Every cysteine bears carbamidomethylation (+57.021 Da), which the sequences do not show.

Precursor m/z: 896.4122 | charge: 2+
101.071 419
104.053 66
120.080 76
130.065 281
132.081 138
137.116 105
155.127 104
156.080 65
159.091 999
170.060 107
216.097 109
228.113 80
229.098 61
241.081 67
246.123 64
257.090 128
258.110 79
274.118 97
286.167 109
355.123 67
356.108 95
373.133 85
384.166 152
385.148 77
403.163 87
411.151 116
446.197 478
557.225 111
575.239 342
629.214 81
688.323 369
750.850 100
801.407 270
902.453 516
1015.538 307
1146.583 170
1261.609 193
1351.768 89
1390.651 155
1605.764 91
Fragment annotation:
155.127,y1
286.167,y2
446.197,y3
575.239,y4
688.323,y5
801.407,y6
902.453,y7
1015.538,y8
1146.583,y9
1261.609,y10
1390.651,y11
274.118,b2
137.116,y1-18
557.225,y4-18
750.850,y12-18^2+
384.166,b3-18
385.148,b3-17
629.214,b5-17
246.123,a2
216.097,int SQ
258.110,int QE
355.123,int QED-18
373.133,int QED
403.163,int LEC
101.071,imm(Q)
104.053,imm(M)
159.091,imm(W)
Best candidate: WSQEDMLTLLECMK(+8), 0.99
PTMs: a heavy SILAC label on K14
Mass error: -1.9 ppm
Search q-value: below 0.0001
Source protein: Nucleolar transcription factor 1 (UBTF, P17480)
Protein positions: 22-35
Species: Homo sapiens
Precursor neutral mass: 1790.810 Da
Order taken from the database: W1-S2

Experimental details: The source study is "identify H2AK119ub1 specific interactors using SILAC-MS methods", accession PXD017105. Origin (species): Homo sapiens. The sample: strain: HEK293T; material: nuclear extract pull-down; extract: mononucleosome pull-down, in-gel digest; bait: H2AK119ub1 mononucleosome and unmodified H2A mononucleosome mixed. The enzyme used for digestion was trypsin. Recorded with HCD fragmentation (instrument: Q Exactive).